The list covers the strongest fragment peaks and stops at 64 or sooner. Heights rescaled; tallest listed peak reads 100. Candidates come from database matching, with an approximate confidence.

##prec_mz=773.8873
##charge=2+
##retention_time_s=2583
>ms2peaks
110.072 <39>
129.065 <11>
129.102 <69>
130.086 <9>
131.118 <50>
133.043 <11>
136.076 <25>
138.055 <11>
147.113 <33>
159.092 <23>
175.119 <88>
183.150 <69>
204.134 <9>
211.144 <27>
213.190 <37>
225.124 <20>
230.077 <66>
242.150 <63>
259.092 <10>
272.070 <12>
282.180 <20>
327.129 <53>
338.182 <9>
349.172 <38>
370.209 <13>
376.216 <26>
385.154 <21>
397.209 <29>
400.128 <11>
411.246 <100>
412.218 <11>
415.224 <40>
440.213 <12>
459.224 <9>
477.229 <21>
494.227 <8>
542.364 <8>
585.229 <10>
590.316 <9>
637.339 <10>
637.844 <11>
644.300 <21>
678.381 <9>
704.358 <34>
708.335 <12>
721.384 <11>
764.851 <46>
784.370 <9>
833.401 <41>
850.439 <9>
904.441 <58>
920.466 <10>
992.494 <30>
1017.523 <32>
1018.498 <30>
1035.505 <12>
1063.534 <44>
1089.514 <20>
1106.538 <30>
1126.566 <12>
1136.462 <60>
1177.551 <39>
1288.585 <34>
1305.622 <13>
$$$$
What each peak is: [(147.11, "y1"), (349.17, "y3"), (477.23, "y4"), (590.32, "y5"), (704.36, "y6"), (833.40, "y7"), (904.44, "y8"), (1017.52, "y9"), (1177.55, "y10"), (1305.62, "y11"), (242.15, "b2"), (370.21, "b3"), (129.10, "y1-H2O"), (130.09, "y1-NH3"), (459.22, "y4-H2O"), (1288.59, "y11-NH3"), (644.30, "y11-H2O²⁺"), (708.34, "y12-H2O²⁺"), (225.12, "b2-NH3"), (133.04, "imm. C(cam)")]
Ranking:
- LQQC[Carbamidomethyl]LAENLQSDK [90%]
Mods: carbamidomethylation on C4
Theoretical neutral mass: 1545.7457 Da
Precursor error: +9.3 ppm
Share of listed intensity explained: 33%
Cleavages seen: 10 of 12
Neutral mass: 1545.760 Da
Order not shown by the fragments: L1-Q2, S11-D12

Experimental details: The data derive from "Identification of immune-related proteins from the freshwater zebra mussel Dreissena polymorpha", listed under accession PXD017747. The sample under study is from Dreissena polymorpha. Cleaved with trypsin. The experiment used Q Exactive HF as its mass spectrometer.